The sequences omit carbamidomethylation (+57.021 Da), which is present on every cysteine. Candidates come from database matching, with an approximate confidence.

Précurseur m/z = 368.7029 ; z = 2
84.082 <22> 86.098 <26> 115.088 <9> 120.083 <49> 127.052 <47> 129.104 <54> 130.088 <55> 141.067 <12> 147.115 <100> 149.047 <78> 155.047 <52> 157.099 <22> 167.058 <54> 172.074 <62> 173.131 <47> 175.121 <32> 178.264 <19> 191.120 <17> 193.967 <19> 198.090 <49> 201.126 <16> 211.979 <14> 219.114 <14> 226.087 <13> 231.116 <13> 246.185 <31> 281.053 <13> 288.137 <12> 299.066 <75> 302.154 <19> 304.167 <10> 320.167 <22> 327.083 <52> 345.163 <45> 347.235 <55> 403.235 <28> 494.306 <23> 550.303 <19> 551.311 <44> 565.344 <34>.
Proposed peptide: GNAFTVK [near certain]
Calculated mass: 735.3915 Da
Intensity explained: 43%
Bond coverage: 5 of 6
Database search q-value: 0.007
Measured neutral mass: 735.391 Da
Peak assignments:
y1: 147.115
y2: 246.185
y3: 347.235
y4: 494.306
y5: 565.344
b2: 172.074
y1-H2O: 129.104
y1-NH3: 130.088
b2-NH3: 155.047
b3-NH3: 226.087
internal AFT-H2O: 302.154
internal AFT: 320.167
K-NH3 immonium: 84.082
F immonium: 120.083

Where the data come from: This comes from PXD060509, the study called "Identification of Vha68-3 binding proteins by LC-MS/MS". Origin (species): Drosophila melanogaster. Conditions of this sample: strain: S2 cell line; material: cells; extract: anti-HA immunoprecipitate, in-gel digest. Enzymatic digestion was performed using trypsin. The instrument in this experiment was Orbitrap Fusion Lumos. The peak lists were processed by MaxQuant, which moves fragments of known charge to their 1+ m/z.